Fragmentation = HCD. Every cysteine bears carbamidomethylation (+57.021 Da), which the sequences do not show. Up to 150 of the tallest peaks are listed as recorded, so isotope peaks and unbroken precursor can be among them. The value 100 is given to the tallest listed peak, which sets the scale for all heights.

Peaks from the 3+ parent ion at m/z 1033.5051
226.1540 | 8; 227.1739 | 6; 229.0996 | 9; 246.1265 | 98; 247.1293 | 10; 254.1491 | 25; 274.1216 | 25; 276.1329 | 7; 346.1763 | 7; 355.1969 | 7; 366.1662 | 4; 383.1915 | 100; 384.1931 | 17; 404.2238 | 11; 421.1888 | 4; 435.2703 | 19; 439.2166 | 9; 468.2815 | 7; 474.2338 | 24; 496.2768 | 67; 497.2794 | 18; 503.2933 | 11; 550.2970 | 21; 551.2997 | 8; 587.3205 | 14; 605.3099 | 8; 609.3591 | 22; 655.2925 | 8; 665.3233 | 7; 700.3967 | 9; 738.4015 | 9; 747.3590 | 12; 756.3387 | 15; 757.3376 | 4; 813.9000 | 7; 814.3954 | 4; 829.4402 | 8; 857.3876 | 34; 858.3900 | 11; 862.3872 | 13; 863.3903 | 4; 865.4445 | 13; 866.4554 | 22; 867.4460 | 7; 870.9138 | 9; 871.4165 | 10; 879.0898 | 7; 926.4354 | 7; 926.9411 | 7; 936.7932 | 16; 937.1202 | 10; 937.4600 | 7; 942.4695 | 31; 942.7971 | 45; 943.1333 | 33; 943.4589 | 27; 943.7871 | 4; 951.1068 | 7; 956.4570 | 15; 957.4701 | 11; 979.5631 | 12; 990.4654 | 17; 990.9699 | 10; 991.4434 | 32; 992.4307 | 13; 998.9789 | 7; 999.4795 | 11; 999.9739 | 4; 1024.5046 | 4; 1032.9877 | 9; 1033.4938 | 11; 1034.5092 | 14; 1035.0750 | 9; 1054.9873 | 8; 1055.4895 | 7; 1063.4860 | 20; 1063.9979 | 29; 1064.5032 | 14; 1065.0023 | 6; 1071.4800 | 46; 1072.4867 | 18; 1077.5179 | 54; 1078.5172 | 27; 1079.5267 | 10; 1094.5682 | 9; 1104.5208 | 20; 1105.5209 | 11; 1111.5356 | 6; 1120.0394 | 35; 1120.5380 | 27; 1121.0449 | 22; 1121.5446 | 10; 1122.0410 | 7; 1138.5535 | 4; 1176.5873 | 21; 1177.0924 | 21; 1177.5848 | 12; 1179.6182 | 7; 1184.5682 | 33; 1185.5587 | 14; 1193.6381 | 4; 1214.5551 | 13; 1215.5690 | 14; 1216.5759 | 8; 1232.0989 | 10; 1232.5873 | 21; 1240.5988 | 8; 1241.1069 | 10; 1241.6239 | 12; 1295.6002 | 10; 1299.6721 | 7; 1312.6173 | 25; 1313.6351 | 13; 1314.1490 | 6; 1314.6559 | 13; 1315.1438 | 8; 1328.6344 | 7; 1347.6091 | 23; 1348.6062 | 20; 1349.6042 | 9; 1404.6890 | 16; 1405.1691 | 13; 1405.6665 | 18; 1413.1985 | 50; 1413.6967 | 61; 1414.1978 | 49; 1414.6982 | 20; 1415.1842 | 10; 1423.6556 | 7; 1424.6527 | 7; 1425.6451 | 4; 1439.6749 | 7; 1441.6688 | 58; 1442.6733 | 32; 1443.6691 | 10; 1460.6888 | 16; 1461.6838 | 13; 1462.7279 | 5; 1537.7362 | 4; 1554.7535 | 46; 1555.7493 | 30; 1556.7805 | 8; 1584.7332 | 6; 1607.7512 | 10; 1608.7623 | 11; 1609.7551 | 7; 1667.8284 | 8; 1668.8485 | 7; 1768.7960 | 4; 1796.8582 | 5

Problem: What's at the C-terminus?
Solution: Arginine, R.

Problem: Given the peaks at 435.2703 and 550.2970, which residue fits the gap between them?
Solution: With a residue mass of 115.0269, aspartate (D) matches the gap of 115.0267.

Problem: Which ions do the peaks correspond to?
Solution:
m/z 435.2703: y3 +LFR
m/z 550.2970: y4 +D
m/z 665.3233: y5 +D
m/z 865.4445: y7 +TV
m/z 1077.5179: y9 +PD
m/z 1214.5551: y10 +H
m/z 1328.6344: y11 +N
m/z 813.9000: y14++ +GLQ
m/z 870.9138: y15++ +N
m/z 998.9789: y17++ +QQ
m/z 1063.4860: y18++ +E
m/z 1120.0394: y19++ +L
m/z 1176.5873: y20++ +L
m/z 1240.5988: y21++ +Q
m/z 1413.1985: y24++ +PTF
m/z 942.4695: y24+++
m/z 274.1216: b2 +CI
m/z 747.3590: b6
m/z 1439.6749: y12-NH3
m/z 1608.7623: y14-H2O
m/z 862.3872: y15-NH3++
m/z 926.4354: y16-NH3++
m/z 990.4654: y17-NH3++
m/z 1054.9873: y18-NH3++
m/z 1111.5356: y19-NH3++
m/z 1232.0989: y21-NH3++
m/z 1404.6890: y24-NH3++
m/z 246.1265: a2
m/z 346.1763: int(PTF)
m/z 474.2338: int(PTFQ)
m/z 587.3205: int(PTFQL)
m/z 247.1293: a2 isotope
m/z 551.2997: y4 isotope
m/z 814.3954: y14++ isotope
m/z 871.4165: y15++ isotope
m/z 926.9411: y16-NH3++ isotope
m/z 942.7971: y24+++ isotope
m/z 943.1333: y24+++ 2nd isotope
m/z 990.9699: y17-NH3++ isotope
m/z 999.4795: y17++ isotope
m/z 999.9739: y17++ 2nd isotope
m/z 1055.4895: y18-NH3++ isotope
m/z 1078.5172: y9 isotope
m/z 1079.5267: y9 2nd isotope
m/z 1120.5380: y19++ isotope
m/z 1121.0449: y19++ 2nd isotope
m/z 1121.5446: y19++ 3rd isotope
m/z 1177.0924: y20++ isotope
m/z 1177.5848: y20++ 2nd isotope
m/z 1215.5690: y10 isotope
m/z 1216.5759: y10 2nd isotope
m/z 1241.1069: y21++ isotope
m/z 1413.6967: y24++ isotope
m/z 1414.1978: y24++ 2nd isotope
m/z 1414.6982: y24++ 3rd isotope
m/z 1609.7551: y14-H2O isotope

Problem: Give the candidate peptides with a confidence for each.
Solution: CIPTFQLLEQQNGLQNHPDTVDDLFR
Chance of being right: 99%